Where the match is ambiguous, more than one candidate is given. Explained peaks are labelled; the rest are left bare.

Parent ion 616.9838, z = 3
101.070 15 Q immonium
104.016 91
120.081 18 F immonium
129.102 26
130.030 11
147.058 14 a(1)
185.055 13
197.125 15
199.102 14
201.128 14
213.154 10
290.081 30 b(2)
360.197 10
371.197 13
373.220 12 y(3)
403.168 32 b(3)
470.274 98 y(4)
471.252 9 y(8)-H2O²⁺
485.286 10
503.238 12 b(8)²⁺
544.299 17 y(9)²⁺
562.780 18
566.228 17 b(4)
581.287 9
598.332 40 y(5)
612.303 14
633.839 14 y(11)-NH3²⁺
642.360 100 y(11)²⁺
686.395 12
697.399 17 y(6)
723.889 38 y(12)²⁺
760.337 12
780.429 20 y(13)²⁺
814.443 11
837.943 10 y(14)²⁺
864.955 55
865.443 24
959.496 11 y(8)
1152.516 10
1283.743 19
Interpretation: C[+71.0371]DLYPVKDFVQPPTR (90%)
Modified residues: propionamide on C1; Formula: C84H129N21O24S; Theoretical neutral mass: 1847.9240 Da; Error: +3.0 ppm; Share of listed intensity explained: 56%; Cleavages seen: 11 of 14; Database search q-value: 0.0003; Order not shown by the fragments: P5-V6, P13-R15

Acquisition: Digestion: trypsin. Note that fragmentation was by HCD.